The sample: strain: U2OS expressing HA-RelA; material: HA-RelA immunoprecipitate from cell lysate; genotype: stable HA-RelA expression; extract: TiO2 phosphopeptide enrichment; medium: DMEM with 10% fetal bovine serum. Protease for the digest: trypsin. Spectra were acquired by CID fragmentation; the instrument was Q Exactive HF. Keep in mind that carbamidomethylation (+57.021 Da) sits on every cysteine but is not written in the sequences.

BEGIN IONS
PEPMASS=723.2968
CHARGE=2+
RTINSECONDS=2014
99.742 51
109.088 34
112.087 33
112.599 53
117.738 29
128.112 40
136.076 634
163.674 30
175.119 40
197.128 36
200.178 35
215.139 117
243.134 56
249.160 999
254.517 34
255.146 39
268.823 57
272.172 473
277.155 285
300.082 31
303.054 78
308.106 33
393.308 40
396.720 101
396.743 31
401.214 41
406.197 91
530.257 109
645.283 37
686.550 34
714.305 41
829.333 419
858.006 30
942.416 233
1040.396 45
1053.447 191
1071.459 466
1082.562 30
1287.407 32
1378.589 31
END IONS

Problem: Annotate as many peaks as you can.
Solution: 175.119 y_1 +R; 272.172 y_2 +P; 401.214 y_3 +E; 530.257 y_4 +E; 645.283 y_5 +D; 1040.396 y_8 +IDS[Phospho]; 277.155 b_2 +YI; 406.197 b_3 +E; 255.146 y_2-NH3; 714.305 y_6-H3PO4; 829.333 y_7-H3PO4; 942.416 y_8-H3PO4; 1071.459 y_9-H3PO4; 249.160 a_2; 215.139 internal IE-CO; 243.134 internal IE; 112.087 Imm-R-NH3; 136.076 Imm-Y

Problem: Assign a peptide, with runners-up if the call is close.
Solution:
- YIEIDS[Phospho]DEEPR, firm

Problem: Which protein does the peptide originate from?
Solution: Protein SDA1 homolog (SDAD1, Q9NVU7), residues 580 to 590.